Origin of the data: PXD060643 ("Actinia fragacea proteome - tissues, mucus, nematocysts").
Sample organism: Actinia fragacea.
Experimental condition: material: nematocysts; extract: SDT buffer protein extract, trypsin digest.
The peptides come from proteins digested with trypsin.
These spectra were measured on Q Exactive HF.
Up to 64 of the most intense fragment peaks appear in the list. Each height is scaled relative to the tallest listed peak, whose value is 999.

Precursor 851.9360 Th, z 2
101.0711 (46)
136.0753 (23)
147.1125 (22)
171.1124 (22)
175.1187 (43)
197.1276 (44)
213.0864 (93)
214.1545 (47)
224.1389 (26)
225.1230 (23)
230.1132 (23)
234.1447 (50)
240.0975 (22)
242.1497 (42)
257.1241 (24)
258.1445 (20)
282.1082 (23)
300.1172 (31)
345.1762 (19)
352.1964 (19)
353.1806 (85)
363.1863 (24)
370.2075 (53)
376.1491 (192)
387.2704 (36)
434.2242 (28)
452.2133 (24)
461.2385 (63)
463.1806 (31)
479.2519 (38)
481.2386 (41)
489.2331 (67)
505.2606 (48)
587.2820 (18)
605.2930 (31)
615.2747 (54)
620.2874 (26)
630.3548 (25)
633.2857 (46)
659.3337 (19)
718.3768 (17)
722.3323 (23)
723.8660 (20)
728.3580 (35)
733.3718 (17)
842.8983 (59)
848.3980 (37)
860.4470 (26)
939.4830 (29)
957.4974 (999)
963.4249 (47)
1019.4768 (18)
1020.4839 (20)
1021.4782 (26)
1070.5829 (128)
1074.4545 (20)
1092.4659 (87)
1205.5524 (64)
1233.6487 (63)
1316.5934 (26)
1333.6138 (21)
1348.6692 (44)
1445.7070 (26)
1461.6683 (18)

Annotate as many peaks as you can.
101.0711 Imm-Q; 136.0753 Imm-Y; 171.1124 b2; 175.1187 y1; 213.0864 internal PD; 258.1445 b3; 282.1082 internal SPD-H2O; 300.1172 internal SPD; 376.1491 internal PDY; 387.2704 y3; 452.2133 b5-H2O; 463.1806 internal SPDY; 479.2519 y8++; 489.2331 internal PDYI; 605.2930 a6; 615.2747 b6-H2O; 630.3548 y5; 633.2857 b6; 728.3580 b7-H2O; 860.4470 y7; 939.4830 y8-H2O; 957.4974 y8; 1070.5829 y9; 1233.6487 y10; 1316.5934 b12; 1348.6692 y11

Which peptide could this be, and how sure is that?
LGSPDYIPTEQDVLR
Assignment confidence: almost certain

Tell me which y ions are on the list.
y1, y3, y5, y7, y8, y9, y10 and y11.

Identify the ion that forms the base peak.
m/z 957.4974 is due to y8, that is, the last 8 residues (PTEQDVLR), charge 1+.

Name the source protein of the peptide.
Guanine nucleotide-binding protein G(I) subunit alpha (LOC116305144, A0A6P8IXW1, Actinia tenebrosa), residues 162 to 176.